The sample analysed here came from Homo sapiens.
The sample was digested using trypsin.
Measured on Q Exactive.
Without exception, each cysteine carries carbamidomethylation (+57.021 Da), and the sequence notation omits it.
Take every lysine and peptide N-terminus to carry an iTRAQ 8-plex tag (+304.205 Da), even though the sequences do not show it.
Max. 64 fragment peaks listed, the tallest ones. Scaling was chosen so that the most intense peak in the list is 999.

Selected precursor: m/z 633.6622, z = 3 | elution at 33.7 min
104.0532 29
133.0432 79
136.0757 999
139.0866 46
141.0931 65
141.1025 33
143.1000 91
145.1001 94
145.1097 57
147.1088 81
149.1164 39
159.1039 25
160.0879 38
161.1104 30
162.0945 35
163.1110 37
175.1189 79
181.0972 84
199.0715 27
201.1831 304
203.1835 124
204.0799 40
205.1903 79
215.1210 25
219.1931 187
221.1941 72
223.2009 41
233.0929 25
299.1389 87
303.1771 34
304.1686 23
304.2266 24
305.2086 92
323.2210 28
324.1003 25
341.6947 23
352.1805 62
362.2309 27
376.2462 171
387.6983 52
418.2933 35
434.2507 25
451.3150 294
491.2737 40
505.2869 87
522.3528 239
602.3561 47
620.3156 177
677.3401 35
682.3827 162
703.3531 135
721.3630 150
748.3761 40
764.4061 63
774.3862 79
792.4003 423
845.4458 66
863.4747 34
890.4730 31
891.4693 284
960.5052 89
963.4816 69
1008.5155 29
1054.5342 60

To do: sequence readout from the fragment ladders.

Precursor neutral mass is 1897.965 Da (m/z 633.6622, charge state 3+).

y series, C-terminal residue first, counted from water plus a proton (19.018):
y1 451.3150: +432.2972 = K(+304.21)
y2 522.3528: +71.0378 = A
y3 682.3827: +160.0299 = C(+57.02)
y4 845.4458: +163.0631 = Y
y5 1008.5155: +163.0697 = Y
The gap from the last y ion to the whole peptide (MH+) is 890.46, which corresponds to an unassigned stretch

The b ions, taken from the N-terminus, build up from a proton (1.007):
b1 376.2462: +375.2389 = A with the terminal +304.21
b2 505.2869: +129.0407 = E
b3 620.3156: +115.0287 = D
b4 721.3630: +101.0474 = T
b5 792.4003: +71.0373 = A
b6 891.4693: +99.0690 = V
b7 1054.5342: +163.0649 = Y

Match = AEDTAVYYCAK, mass (calc.) = 1897.971 Da.

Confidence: near certain
Fragment assignments: 451.3150 y1 | 522.3528 y2 | 682.3827 y3 | 341.6947 y3²⁺ | 845.4458 y4 | 1008.5155 y5 | 376.2462 b1 | 505.2869 b2 | 620.3156 b3 | 721.3630 b4 | 792.4003 b5 | 891.4693 b6 | 1054.5342 b7 | 703.3531 b4-H2O | 774.3862 b5-H2O | 764.4061 a5 | 863.4747 a6 | 324.1003 internal-YC | 133.0432 imm. C(cam) | 136.0757 imm. Y | 305.2086 intact tag